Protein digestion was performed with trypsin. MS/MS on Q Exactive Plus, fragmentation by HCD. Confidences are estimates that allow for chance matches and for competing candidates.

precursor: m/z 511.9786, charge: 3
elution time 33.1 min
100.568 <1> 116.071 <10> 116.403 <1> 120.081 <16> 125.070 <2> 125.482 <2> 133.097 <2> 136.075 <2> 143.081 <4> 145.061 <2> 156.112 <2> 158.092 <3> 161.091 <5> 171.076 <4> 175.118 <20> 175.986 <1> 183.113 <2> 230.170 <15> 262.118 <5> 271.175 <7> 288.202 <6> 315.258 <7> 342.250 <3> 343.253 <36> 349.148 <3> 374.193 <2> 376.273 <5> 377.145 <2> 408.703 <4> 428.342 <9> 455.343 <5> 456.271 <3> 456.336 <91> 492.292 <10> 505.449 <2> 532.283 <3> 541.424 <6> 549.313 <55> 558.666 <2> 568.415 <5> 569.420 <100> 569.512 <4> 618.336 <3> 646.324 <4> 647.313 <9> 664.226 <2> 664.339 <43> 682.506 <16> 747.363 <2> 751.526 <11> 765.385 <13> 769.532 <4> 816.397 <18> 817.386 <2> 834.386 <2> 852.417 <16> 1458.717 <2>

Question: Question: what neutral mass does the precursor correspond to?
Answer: M = (m/z − 1.00728) × 3 = 1532.914 Da.

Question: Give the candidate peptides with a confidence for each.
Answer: (+229.16)-LILISTN(+0.98)GGFIR (99%)

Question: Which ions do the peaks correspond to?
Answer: b3 (569.420), b2 (456.336), y5 (549.313), y6 (664.339), b1 (343.253), y1 (175.118), F immonium (120.081), b4 (682.506), y8 (852.417), cleaved tag (230.170), y7 (765.385), b5-H2O (751.526), y4 (492.292), a2 (428.342), y6-NH3 (647.313), y2-NH3 (271.175), a1 (315.258), a3 (541.424), y2 (288.202), int. GGF (262.118), b5 (769.532), y1-NH3 (158.092), y5-NH3 (532.283), int. N(+0.98)GGF (377.145), y7-H2O 2+ (374.193)

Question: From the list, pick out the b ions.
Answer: b1, b2, b3, b4 and b5.

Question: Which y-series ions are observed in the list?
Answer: y1, y2, y4, y5, y6, y7 and y8.

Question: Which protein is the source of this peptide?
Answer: WD repeat-containing protein 82 (WDR82, Q5ZMV7), residues 208 to 219.